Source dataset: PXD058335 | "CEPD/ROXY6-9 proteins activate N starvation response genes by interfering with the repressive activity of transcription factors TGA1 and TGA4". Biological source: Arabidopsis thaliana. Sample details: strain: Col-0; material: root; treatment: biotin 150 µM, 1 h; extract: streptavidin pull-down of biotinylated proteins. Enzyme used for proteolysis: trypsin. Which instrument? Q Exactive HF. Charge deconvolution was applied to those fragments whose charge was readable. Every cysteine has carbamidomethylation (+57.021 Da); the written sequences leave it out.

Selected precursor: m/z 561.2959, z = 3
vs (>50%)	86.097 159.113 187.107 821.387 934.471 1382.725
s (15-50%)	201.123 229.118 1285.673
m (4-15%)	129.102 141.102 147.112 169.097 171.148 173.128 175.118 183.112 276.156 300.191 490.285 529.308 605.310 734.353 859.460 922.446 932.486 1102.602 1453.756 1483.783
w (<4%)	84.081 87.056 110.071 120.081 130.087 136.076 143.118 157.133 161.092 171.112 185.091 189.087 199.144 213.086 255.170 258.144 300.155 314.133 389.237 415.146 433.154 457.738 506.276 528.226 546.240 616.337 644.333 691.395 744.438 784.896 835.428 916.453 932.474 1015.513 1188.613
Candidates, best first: {"LDAPPTEVDKSPGSIR": "99%"}
Chemical formula: C72H120N20O26 | Calculated mass: 1680.8683 Da | Intensity explained: 36% | Backbone bonds with an ion: 10 of 15 | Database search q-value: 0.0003 | Neutral mass: 1680.866 Da
Fragment matches: immonium K-NH3 = 84.081; immonium L/I = 86.097; y1 = 175.118; a2 = 201.123; b2 = 229.118; internal GSI = 258.144; b3 = 300.155; y5 = 529.308; y6 = 616.337; y7 = 744.438; y15++ = 784.896; y8 = 859.460; y11 = 1188.613; y12 = 1285.673; y13 = 1382.725; y14 = 1453.756